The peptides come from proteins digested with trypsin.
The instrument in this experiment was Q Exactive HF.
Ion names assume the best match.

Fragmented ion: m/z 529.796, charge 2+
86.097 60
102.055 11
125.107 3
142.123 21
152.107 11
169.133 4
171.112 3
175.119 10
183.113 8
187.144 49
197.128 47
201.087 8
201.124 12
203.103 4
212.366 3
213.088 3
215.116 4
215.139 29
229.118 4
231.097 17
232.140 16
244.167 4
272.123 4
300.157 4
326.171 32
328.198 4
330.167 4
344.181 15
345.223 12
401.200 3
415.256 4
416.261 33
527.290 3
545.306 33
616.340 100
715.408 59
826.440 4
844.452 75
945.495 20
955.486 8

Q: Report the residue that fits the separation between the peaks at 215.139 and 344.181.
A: Subtraction gives 129.042, which matches the residue mass of glutamate (E) (129.043).

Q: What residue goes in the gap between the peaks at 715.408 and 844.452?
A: Spacing 129.044 -> glutamate (E), residue mass 129.043.

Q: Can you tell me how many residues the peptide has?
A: Residues: 10.

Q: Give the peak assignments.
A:
m/z 86.10: imm(L/I)
m/z 102.06: imm(E)
m/z 171.11: int VA
m/z 175.12: y1
m/z 187.14: a2
m/z 197.13: b2-H2O
m/z 201.09: int AE
m/z 201.12: int EV-CO
m/z 203.10: int TE-CO
m/z 213.09: int TE-H2O
m/z 215.12: y2-NH3
m/z 215.14: b2
m/z 229.12: int EV
m/z 231.10: int TE
m/z 232.14: y2
m/z 272.12: int AEA
m/z 300.16: int EVA
m/z 326.17: b3-H2O
m/z 328.20: y3-NH3
m/z 330.17: int TEV
m/z 344.18: b3
m/z 345.22: y3
m/z 401.20: int TEVA
m/z 416.26: y4
m/z 527.29: y5-H2O
m/z 545.31: y5
m/z 616.34: y6
m/z 715.41: y7
m/z 826.44: y8-H2O
m/z 844.45: y8
m/z 945.50: y9

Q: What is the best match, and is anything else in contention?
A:
* LTEVAEAIGR | 99%

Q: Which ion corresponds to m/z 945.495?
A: m/z 945.495: y9, the last 9 residues (TEVAEAIGR), charge 1+.

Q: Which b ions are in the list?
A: b2 and b3.

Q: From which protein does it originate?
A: N5-carboxyaminoimidazole ribonucleotide synthase (purK, A0AAD3X4E4, Microbacterium maritypicum), residues 226 to 235; the same sequence is also encoded elsewhere (other genes: 1).